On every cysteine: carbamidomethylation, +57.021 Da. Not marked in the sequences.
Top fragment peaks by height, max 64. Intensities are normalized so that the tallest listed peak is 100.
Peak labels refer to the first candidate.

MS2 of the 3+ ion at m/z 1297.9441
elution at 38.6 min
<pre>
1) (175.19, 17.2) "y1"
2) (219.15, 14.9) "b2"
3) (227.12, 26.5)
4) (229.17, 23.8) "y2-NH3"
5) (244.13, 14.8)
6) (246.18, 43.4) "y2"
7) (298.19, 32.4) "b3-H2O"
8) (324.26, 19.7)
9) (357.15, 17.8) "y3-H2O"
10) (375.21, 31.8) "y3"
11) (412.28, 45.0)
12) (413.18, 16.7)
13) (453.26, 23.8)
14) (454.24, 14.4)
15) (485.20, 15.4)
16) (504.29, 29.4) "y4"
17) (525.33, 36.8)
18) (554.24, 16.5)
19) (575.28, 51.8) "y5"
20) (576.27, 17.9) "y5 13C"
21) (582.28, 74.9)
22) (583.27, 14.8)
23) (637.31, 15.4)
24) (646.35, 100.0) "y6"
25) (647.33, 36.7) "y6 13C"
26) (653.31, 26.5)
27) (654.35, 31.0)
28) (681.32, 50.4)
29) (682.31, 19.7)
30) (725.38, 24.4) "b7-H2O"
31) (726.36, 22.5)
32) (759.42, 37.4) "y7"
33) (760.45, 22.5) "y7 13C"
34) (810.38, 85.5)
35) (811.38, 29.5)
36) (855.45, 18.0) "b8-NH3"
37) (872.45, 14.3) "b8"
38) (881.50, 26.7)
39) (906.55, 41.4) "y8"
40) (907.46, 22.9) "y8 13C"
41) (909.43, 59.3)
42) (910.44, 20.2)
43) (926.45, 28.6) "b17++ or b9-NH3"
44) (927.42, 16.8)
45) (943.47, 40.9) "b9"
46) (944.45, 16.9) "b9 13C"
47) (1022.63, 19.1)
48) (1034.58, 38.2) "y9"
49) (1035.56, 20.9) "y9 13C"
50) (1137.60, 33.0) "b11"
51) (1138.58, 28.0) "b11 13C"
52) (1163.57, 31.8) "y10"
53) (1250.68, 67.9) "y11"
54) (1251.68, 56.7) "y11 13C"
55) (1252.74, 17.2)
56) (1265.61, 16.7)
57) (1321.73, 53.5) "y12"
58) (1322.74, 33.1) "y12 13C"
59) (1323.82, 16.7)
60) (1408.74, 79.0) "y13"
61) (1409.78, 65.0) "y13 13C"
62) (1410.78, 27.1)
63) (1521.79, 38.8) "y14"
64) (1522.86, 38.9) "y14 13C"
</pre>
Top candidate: AM(ox)PEANLEAPPEEEVEVLDQYLSASEQFIAAEEAR
Probability correct: 0.99
Other possibilities: none found
Elemental formula: C168H259N41O63S | Precursor error: +1.6 ppm | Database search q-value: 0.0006 | Measured neutral mass: 3890.810 Da

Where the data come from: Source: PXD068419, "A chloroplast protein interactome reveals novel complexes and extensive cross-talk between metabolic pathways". The sample was obtained from Chlamydomonas reinhardtii. Recorded for this sample: material: cells; genotype: expressing Venus-3xFLAG-tagged chloroplast protein; treatment: anti-FLAG affinity purification; medium: TP medium, air bubbling, 150 umol photons m-2 s-1 light; extract: FLAG pull-down eluate, in-gel tryptic digest. Proteins were digested with trypsin. Measured on Orbitrap Fusion Lumos. Fragment tolerance: 0.5 m/z.